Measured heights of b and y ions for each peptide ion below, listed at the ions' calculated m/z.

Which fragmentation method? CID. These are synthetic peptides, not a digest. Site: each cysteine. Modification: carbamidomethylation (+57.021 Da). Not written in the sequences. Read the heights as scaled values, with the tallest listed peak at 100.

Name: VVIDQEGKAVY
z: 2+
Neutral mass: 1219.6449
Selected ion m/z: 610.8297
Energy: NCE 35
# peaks
182.081; 11% "y1"
199.144; 4% "b2"
281.150; 12% "y2"
312.228; 4% "b3"
352.187; 2% "y3"
427.255; 3% "b4"
435.240; 8% "b8^2"
455.219; 2% "y8^2"
470.759; 83% "b9^2"
480.282; 2% "y4"
511.761; 15% "y9^2"
520.293; 100% "b10^2"
537.303; 7% "y5"
555.314; 4% "b5"
666.346; 4% "y6"
684.356; 5% "b6"
741.378; 2% "b7"
794.404; 2% "y7"
869.473; 12% "b8"
909.431; 8% "y8"
940.510; 94% "b9"
1022.515; 15% "y9"
1039.578; 62% "b10"

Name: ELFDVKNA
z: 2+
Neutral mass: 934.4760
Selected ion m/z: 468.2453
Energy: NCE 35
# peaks
204.098; 6% "y2"
216.134; 1% "y4^2"
243.134; 11% "b2"
332.193; 100% "y3"
347.182; 22% "y6^2"
390.202; 4% "b3"
403.724; 2% "y7^2"
423.721; 4% "b7^2"
431.261; 26% "y4"
505.229; 2% "b4"
546.288; 29% "y5"
604.298; 7% "b5"
693.357; 31% "y6"
732.393; 3% "b6"

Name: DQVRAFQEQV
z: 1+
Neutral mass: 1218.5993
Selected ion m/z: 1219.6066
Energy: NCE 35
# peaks
499.262; 3% "b4"
717.368; 1% "b6"
845.426; 3% "b7"
877.453; 2% "y7"
974.469; 22% "b8"
976.521; 4% "y8"
1102.528; 8% "b9"
1104.580; 100% "y9"

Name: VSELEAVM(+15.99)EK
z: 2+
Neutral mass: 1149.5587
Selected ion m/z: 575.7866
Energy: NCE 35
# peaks
187.108; 9% "b2"
276.155; 37% "y2"
316.150; 26% "b3"
361.673; 1% "y6^2"
418.215; 4% "y7^2"
423.191; 57% "y3"
429.234; 36% "b4"
482.736; 13% "y8^2"
522.259; 47% "y4"
526.252; 18% "y9^2"
558.277; 100% "b5"
593.296; 63% "y5"
629.314; 22% "b6"
722.339; 84% "y6"
728.383; 26% "b7"
835.423; 50% "y7"
875.418; 18% "b8"
964.466; 41% "y8"
1004.461; 20% "b9"
1051.498; 12% "y9"

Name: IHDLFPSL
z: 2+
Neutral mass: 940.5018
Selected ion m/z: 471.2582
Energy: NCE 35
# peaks
219.134; 5% "y2"
251.150; 2% "b2"
316.187; 84% "y3"
362.195; 8% "b6^2"
366.177; 2% "b3"
405.711; 15% "b7^2"
414.716; 3% "y7^2"
479.261; 4% "b4"
626.330; 100% "b5"
723.382; 5% "b6"
810.414; 19% "b7"

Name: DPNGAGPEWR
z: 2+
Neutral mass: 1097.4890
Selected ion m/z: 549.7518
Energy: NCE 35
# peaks
175.119; 4% "y1"
213.087; 4% "b2"
322.661; 2% "y5^2"
327.130; 4% "b3"
361.198; 22% "y2"
384.151; 12% "b4"
386.690; 2% "y7^2"
443.712; 18% "y8^2"
455.188; 59% "b5"
490.241; 2% "y3"
492.238; 17% "y9^2"
512.210; 20% "b6"
587.294; 30% "y4"
644.315; 100% "y5"
715.352; 22% "y6"
738.305; 12% "b8"
772.374; 42% "y7"
886.417; 11% "y8"
924.385; 5% "b9"

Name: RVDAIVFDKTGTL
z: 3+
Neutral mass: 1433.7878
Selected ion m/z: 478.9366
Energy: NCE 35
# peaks
233.150; 1% "y2"
278.166; 5% "b5^2"
317.674; 2% "y6^2"
327.700; 62% "b6^2"
371.204; 3% "b3"
391.219; 87% "y4"
401.235; 38% "b7^2"
440.742; 46% "y8^2"
442.241; 13% "b4"
458.748; 12% "b8^2"
519.314; 9% "y5"
522.795; 8% "b9^2"
555.325; 100% "b5"
573.319; 6% "b10^2"
601.830; 3% "b11^2"
634.341; 43% "y6"
639.851; 1% "y12^2"
652.354; 16% "b12^2"
654.393; 79% "b6"
781.409; 76% "y7"
801.462; 2% "b7"
880.477; 5% "y8"

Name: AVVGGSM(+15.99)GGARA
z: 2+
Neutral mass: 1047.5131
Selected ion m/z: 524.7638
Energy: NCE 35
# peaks
171.113; 6% "b2"
246.156; 4% "y2"
270.181; 8% "b3"
317.193; 2% "y3"
327.203; 4% "b4"
361.666; 1% "y8^2"
374.215; 5% "y4"
384.224; 2% "b5"
390.177; 4% "y9^2"
431.236; 15% "y5"
439.711; 100% "y10^2"
471.256; 5% "b6"
480.240; 34% "b11^2"
489.245; 4% "y11^2"
578.271; 5% "y6"
618.292; 3% "b7"
665.304; 6% "y7"
675.313; 1% "b8"
722.325; 13% "y8"
732.334; 1% "b9"
779.346; 49% "y9"
803.372; 4% "b10"
878.415; 17% "y10"

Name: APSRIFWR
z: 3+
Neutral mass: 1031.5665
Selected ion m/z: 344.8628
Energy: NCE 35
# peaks
169.097; 6% "b2"
175.119; 11% "y1"
311.179; 3% "y4^2"
336.695; 8% "b6^2"
361.198; 6% "y2"
429.735; 6% "b7^2"
432.746; 81% "y6^2"
481.272; 100% "y7^2"
508.267; 3% "y3"

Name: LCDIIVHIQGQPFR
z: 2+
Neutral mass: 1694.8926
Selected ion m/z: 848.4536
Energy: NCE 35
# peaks
274.122; 2% "b2"
389.149; 23% "b3"
419.240; 17% "y3"
426.226; 3% "b7^2"
482.768; 1% "b8^2"
491.764; 7% "y8^2"
502.233; 8% "b4"
547.299; 6% "y4"
575.308; 1% "b10^2"
597.841; 5% "y10^2"
604.320; 36% "y5"
615.317; 2% "b5"
639.337; 4% "b11^2"
654.383; 15% "y11^2"
687.864; 11% "b12^2"
711.896; 12% "y12^2"
714.385; 15% "b6"
732.379; 36% "y6"
761.398; 3% "b13^2"
791.912; 21% "y13^2"
851.444; 5% "b7"
964.528; 35% "b8"
982.522; 100% "y8"
1081.590; 72% "y9"
1092.587; 31% "b9"
1149.609; 5% "b10"
1194.674; 22% "y10"
1277.667; 17% "b11"
1307.758; 8% "y11"
1422.785; 4% "y12"
1521.788; 2% "b13"

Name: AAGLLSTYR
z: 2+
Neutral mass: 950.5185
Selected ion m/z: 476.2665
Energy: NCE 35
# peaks
143.081; 4% "b2"
175.119; 2% "y1"
200.103; 11% "b3"
313.187; 38% "b4"
338.182; 7% "y2"
405.229; 8% "y7^2"
426.271; 61% "b5"
439.230; 14% "y3"
440.748; 6% "y8^2"
513.303; 6% "b6"
526.262; 91% "y4"
614.351; 2% "b7"
639.346; 100% "y5"
752.430; 4% "y6"
777.414; 2% "b8"
809.452; 28% "y7"

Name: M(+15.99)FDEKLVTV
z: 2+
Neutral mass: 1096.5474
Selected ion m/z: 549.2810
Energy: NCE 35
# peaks
219.134; 47% "y2"
295.111; 8% "b2"
318.202; 3% "y3"
390.683; 1% "b6^2"
410.138; 5% "b3"
431.286; 2% "y4"
440.218; 6% "b7^2"
490.742; 100% "b8^2"
539.181; 7% "b4"
559.381; 2% "y5"
667.276; 4% "b5"
688.424; 6% "y6"
780.360; 12% "b6"
803.451; 17% "y7"
879.428; 100% "b7"
950.519; 1% "y8"
980.476; 17% "b8"

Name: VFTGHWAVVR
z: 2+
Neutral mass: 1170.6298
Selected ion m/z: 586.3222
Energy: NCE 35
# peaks
175.119; 3% "y1"
247.144; 9% "b2"
274.187; 7% "y2"
348.192; 4% "b3"
373.256; 8% "y3"
384.219; 33% "y6^2"
412.730; 14% "y7^2"
444.293; 29% "y4"
463.254; 100% "y8^2"
536.788; 53% "y9^2"
542.272; 16% "b5"
630.372; 69% "y5"
728.352; 12% "b6"
767.431; 23% "y6"
799.389; 7% "b7"
824.453; 33% "y7"
898.457; 9% "b8"
925.500; 57% "y8"
997.525; 10% "b9"
1072.569; 2% "y9"